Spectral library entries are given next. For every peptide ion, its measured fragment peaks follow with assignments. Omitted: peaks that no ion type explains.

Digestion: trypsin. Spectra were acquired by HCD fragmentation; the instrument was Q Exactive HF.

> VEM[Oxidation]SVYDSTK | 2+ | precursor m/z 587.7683
1. [201.123:999] = a2
2. [799.384:815] = y7
3. [613.282:773] = y5
4. [229.118:586] = b2
5. [129.102:463] = y1-H2O
6. [882.418:427] = y8-CH4SO
7. [147.113:367] = y1
8. [946.417:282] = y8
9. [450.218:250] = y4
10. [335.192:237] = y3
11. [130.086:199] = y1-NH3
12. [712.348:179] = y6
13. [136.076:173] = imm(Y)
14. [102.055:159] = imm(E)
15. [376.153:142] = b3
16. [235.074:136] = internal M[Oxidation]S
17. [248.160:116] = y2
18. [1075.463:112] = y9
How sure: very high, 99%

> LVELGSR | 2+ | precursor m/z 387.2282
1. [561.299:999] = y5
2. [185.165:837] = a2
3. [432.256:306] = y4
4. [660.368:286] = y6
5. [175.119:261] = y1
6. [213.160:206] = b2
7. [319.172:181] = y3
8. [543.289:142] = y5-H2O
9. [158.092:84] = y1-NH3
10. [201.124:62] = internal VE-CO
11. [245.125:56] = y2-NH3
12. [229.119:51] = internal VE
13. [262.152:43] = y2
14. [145.061:39] = internal GS
How sure: very high, 99%

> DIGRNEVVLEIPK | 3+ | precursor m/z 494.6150
1. [201.122:999] = a2
2. [244.164:797] = y2
3. [343.159:572] = internal NEV
4. [685.323:355] = b6
5. [147.112:320] = y1
6. [129.102:281] = y1-H2O
7. [627.360:231] = y11 2+
8. [883.459:188] = b8
9. [130.086:175] = y1-NH3
10. [784.392:169] = b7
11. [229.117:157] = b2
12. [599.373:156] = y5
13. [698.440:149] = y6
14. [457.213:131] = internal GRNE
15. [342.201:128] = internal VLE
16. [226.154:108] = y2-H2O
How sure: very high, 99%

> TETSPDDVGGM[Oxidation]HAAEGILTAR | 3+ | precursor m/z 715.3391
1. [231.098:999] = b2
2. [203.103:942] = a2
3. [187.144:775] = internal LT-CO
4. [863.416:655] = y17 2+
5. [175.119:555] = y1
6. [830.472:377] = y8
7. [901.508:330] = y9
8. [1235.642:263] = y13-CH4SO
9. [328.114:249] = internal PDD
10. [906.929:239] = y18 2+
11. [925.454:219] = y19-CH4SO 2+
12. [957.460:206] = y19 2+
13. [215.139:177] = internal LT
14. [1038.565:176] = y10
15. [185.092:176] = internal SP
16. [699.861:172] = y14 2+
17. [759.435:171] = y7
18. [314.134:170] = b3-H2O
19. [757.371:163] = y15 2+
20. [650.326:162] = y13 2+
21. [630.393:159] = y6
22. [110.071:155] = imm(H)
23. [213.087:152] = b2-H2O
24. [401.165:152] = b4-H2O
How sure: very high, 99%

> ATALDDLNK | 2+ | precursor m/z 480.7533
1. [145.097:999] = a2
2. [788.413:795] = y7
3. [604.292:681] = y5
4. [155.081:660] = b2-H2O
5. [717.376:610] = y6
6. [226.118:546] = b3-H2O
7. [261.155:474] = y2
8. [173.092:455] = b2
9. [129.102:329] = y1-H2O
10. [489.265:262] = y4
11. [344.144:226] = internal LDD
12. [374.239:221] = y3
13. [157.133:220] = internal AL-CO
14. [415.180:196] = internal ALDD
15. [147.113:137] = y1
16. [244.128:134] = b3
17. [130.086:116] = y1-NH3
18. [889.462:73] = y8
19. [185.128:71] = internal AL
How sure: very high, 99%

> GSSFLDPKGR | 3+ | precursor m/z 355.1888
1. [229.148:999] = y4 2+
2. [457.289:589] = y4
3. [207.113:481] = internal SF-CO
4. [120.081:473] = imm(F)
5. [360.236:302] = y3
6. [232.141:187] = y2
7. [235.108:147] = internal SF
8. [572.316:142] = y5
9. [685.401:141] = y6
10. [117.066:118] = a2
11. [233.165:117] = internal FL-CO
12. [175.119:116] = y1
13. [343.204:92] = y6 2+
14. [416.738:80] = y7 2+
15. [145.061:67] = b2
16. [201.124:60] = internal LD-CO
17. [460.256:59] = y8 2+
18. [226.155:56] = internal PK
19. [229.119:45] = internal LD
20. [376.187:39] = internal FLD
21. [214.083:34] = b3-H2O
22. [261.160:32] = internal FL
How sure: very high, 99%